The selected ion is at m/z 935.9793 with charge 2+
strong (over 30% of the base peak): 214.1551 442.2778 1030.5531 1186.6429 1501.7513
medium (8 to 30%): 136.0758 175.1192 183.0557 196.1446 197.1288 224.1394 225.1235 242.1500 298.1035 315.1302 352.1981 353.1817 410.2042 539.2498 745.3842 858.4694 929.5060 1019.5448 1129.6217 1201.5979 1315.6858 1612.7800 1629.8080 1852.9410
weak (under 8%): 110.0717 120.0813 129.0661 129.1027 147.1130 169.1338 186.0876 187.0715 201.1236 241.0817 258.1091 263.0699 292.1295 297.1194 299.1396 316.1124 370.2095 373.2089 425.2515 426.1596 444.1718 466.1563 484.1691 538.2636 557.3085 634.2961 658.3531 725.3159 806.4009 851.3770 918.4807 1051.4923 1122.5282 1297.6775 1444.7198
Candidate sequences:
1) QIQGEEGVTALSTDGPLR (prob. 0.99)
Mods: none; Molecular formula: C78H131N23O30; Mass error: +0.4 ppm; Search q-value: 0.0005; Order not fixed by the main ion series: Q1-I2, G15-L17
Peak annotations: y1 175.1192, int. QG 186.0876, int. GE 187.0715, int. VT 201.1236, a2 214.1551, b2-H2O 224.1394, b2-NH3 225.1235, b2 242.1500, int. QGE-H2O 297.1194, int. GEE-H2O 298.1035, int. QGE 315.1302, int. GEE 316.1124, b3-H2O 352.1981, b3-NH3 353.1817, b3 370.2095, int. TALS 373.2089, b4-NH3 410.2042, y4-NH3 425.2515, y4 442.2778, int. QGEE 444.1718, b5-H2O 538.2636, b5-NH3 539.2498, y5 557.3085, y6 658.3531, b7-NH3 725.3159, y7 745.3842, y16-H2O²⁺ 806.4009, y8 858.4694, y9 929.5060, y10 1030.5531, y11 1129.6217, y12 1186.6429, y13-H2O 1297.6775, y13 1315.6858, y14 1444.7198, y15 1501.7513, y16-NH3 1612.7800, y16 1629.8080

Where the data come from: Organisms in this study: Spodoptera frugiperda and Trichoplusia ni. The proteins had been digested by trypsin. Fragment peaks have been charge-reduced to 1+ wherever their charge could be determined.